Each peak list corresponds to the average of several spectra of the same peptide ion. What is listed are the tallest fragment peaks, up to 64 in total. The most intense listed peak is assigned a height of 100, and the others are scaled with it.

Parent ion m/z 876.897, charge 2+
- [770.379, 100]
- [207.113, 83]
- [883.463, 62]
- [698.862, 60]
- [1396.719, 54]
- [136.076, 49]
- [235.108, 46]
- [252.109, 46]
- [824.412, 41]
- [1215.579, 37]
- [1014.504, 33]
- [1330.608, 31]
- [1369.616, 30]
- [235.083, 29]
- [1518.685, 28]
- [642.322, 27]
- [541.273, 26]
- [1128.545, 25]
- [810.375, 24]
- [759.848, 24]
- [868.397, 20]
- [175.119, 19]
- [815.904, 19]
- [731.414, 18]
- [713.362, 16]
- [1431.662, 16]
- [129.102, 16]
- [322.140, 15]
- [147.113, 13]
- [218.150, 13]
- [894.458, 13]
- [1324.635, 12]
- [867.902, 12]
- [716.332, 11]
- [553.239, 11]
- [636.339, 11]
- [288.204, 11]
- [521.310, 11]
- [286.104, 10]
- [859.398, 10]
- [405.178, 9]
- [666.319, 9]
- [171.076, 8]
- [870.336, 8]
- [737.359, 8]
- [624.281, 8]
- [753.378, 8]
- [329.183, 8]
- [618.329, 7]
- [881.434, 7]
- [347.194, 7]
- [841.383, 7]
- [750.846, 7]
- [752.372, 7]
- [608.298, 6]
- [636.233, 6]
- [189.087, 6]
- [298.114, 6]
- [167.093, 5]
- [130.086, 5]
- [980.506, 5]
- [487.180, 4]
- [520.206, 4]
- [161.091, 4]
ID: AYSTDSNMLGATH[Carbamidomethyl]EAK
Chance of being right: 99%
Modifications: carbamidomethylation on H13
Formula: C72H113N21O28S
Monoisotopic mass: 1751.7785 Da
Protein: Argininosuccinate synthase (argG, P0A6E4)
Residues: 190-205
Stretches of unproven order: none
Assigned peaks: 129.102 is y1-H2O; 130.086 is y1-NH3; 136.076 is immonium Y; 147.113 is y1; 161.091 is internal-ST-CO; 171.076 is internal-ST-H2O; 189.087 is internal-ST; 207.113 is a2; 218.150 is y2; 235.108 is b2; 322.140 is b3; 329.183 is y3-H2O; 347.194 is y3; 405.178 is b4-H2O; 520.206 is b5-H2O; 541.273 is y4; 608.298 is y11(2+); 642.322 is y5; 713.362 is y6; 716.332 is y13(2+); 750.846 is y14-H2O(2+); 752.372 is y7-H2O; 759.848 is y14(2+); 770.379 is y7; 841.383 is y15(2+); 867.902 is p-H2O(2+); 868.397 is p-H2O(2+)+i; 870.336 is b8; 883.463 is y8; 1014.504 is y9; 1128.545 is y10; 1215.579 is y11; 1330.608 is y12; 1431.662 is y13; 1518.685 is y14

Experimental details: The biological material was derived from Escherichia coli. Fragmentation type: HCD.